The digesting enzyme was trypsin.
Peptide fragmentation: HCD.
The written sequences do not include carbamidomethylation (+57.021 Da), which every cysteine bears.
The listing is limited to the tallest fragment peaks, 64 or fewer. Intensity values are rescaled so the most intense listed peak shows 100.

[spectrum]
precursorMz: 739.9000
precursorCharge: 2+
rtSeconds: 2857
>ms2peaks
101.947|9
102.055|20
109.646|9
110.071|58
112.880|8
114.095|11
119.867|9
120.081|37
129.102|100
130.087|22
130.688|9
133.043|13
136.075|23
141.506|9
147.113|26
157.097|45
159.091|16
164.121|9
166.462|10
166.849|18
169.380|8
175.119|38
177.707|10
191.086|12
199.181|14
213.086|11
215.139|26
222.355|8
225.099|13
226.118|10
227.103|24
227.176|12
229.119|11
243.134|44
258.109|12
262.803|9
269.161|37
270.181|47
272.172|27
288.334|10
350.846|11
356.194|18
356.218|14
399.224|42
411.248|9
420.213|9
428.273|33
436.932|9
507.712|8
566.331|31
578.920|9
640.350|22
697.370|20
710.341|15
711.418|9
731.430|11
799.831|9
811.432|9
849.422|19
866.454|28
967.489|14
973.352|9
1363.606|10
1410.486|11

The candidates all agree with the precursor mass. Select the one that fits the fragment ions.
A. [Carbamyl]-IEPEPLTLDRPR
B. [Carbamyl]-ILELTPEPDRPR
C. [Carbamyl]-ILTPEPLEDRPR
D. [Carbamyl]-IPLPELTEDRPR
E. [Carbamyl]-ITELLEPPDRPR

Choice B, [Carbamyl]-ILELTPEPDRPR.

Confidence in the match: 99%
Identified fragments: 175.119 y1, 272.172 y2, 428.273 y3, 640.350 y5, 866.454 y7, 967.489 y8, 157.097 b1, 270.181 b2, 399.224 b3, 411.248 y3-NH3, 849.422 y7-NH3, 129.102 a1, 356.218 internal LEL, 102.055 imm(E)